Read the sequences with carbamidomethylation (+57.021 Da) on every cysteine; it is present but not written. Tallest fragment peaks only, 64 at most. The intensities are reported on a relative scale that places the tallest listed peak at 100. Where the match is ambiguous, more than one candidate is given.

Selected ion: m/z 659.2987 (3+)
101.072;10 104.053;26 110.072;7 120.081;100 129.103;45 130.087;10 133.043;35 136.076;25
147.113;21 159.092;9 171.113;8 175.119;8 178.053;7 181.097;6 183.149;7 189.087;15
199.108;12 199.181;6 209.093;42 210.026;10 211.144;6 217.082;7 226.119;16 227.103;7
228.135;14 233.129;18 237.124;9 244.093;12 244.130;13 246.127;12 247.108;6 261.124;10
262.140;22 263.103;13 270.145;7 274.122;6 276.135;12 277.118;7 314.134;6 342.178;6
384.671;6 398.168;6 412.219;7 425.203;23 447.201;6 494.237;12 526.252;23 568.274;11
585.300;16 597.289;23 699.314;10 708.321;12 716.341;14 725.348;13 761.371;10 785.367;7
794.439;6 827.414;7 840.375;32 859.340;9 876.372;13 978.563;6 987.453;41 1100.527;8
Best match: DKLNNMCLFDQATYDK
ID confidence: 0.90
PTMs: only the fixed ones
Elemental formula: C84H130N22O29S2
Precursor error: -3.7 ppm
Explained intensity: 64%
Cleavages seen: 11 of 15
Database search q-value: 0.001
Measured neutral mass: 1974.874 Da
Residues the ladder does not order: D1-K2, L3-N5, L8-F9
What each peak is:
101.072;10(Imm-Q) 104.053;26(Imm-M) 110.072;7(none) 120.081;100(Imm-F) 129.103;45(y1-H2O) 130.087;10(y1-NH3) 133.043;35(Imm-C(cam)) 136.076;25(Imm-Y)
147.113;21(y1) 159.092;9(none) 171.113;8(none) 175.119;8(none) 178.053;7(none) 181.097;6(none) 183.149;7(none) 189.087;15(none)
199.108;12(none) 199.181;6(none) 209.093;42(none) 210.026;10(none) 211.144;6(none) 217.082;7(none) 226.119;16(b2-H2O) 227.103;7(b2-NH3)
228.135;14(int LN) 233.129;18(none) 237.124;9(none) 244.093;12(int DQ) 244.130;13(b2) 246.127;12(int CL-CO) 247.108;6(none) 261.124;10(none)
262.140;22(y2) 263.103;13(int FD) 270.145;7(none) 274.122;6(int CL) 276.135;12(none) 277.118;7(none) 314.134;6(none) 342.178;6(int LNN)
384.671;6(none) 398.168;6(none) 412.219;7(none) 425.203;23(y3) 447.201;6(none) 494.237;12(none) 526.252;23(y4) 568.274;11(b5-NH3)
585.300;16(b5) 597.289;23(y5) 699.314;10(b6-NH3) 708.321;12(y6-NH3) 716.341;14(b6) 725.348;13(y6) 761.371;10(none) 785.367;7(none)
794.439;6(none) 827.414;7(none) 840.375;32(y7) 859.340;9(b7-NH3) 876.372;13(b7) 978.563;6(none) 987.453;41(none) 1100.527;8(y9)

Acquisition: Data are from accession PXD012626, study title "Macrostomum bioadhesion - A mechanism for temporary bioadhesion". Material from Macrostomum lignano was analysed. The sample: strain: DV1; material: tail tissue; extract: deglycosylated. Digestion of the proteins employed trypsin. These are HCD spectra acquired on Q Exactive.